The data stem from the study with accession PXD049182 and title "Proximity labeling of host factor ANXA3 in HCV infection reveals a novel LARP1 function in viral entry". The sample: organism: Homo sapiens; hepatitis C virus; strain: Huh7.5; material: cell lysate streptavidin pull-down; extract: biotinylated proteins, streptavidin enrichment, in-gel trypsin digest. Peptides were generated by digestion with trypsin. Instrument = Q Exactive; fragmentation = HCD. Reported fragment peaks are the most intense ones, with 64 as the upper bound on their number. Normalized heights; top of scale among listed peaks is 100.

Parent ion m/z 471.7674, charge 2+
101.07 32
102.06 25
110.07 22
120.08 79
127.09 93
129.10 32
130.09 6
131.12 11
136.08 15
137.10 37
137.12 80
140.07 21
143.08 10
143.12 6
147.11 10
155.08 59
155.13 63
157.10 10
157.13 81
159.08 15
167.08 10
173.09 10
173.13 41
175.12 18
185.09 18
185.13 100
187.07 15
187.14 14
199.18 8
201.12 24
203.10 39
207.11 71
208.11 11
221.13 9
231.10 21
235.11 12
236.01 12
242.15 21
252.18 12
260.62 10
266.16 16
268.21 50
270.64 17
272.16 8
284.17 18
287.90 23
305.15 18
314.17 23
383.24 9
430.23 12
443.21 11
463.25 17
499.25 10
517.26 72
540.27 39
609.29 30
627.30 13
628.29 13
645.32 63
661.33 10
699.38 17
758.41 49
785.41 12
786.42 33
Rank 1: ALLQSSASR(+10) (prob. 99%)
Mods: a heavy SILAC label on R9
Formula: C32[13C]6H69N9[15N]4O14
Calculated monoisotopic mass: 941.5170 Da
Mass error: +3.5 ppm
Matched intensity: 25%
Bond coverage: 6 of 8
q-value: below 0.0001
Order not fixed by the main ion series: A1-L2, S6-A7
Fragment assignments:
- immonium Q, 101.07
- a2, 157.13
- b2, 185.13
- y2, 272.16
- y4, 430.23
- y5-18, 499.25
- y5, 517.26
- y6-17, 628.29
- y6, 645.32
- b8, 758.41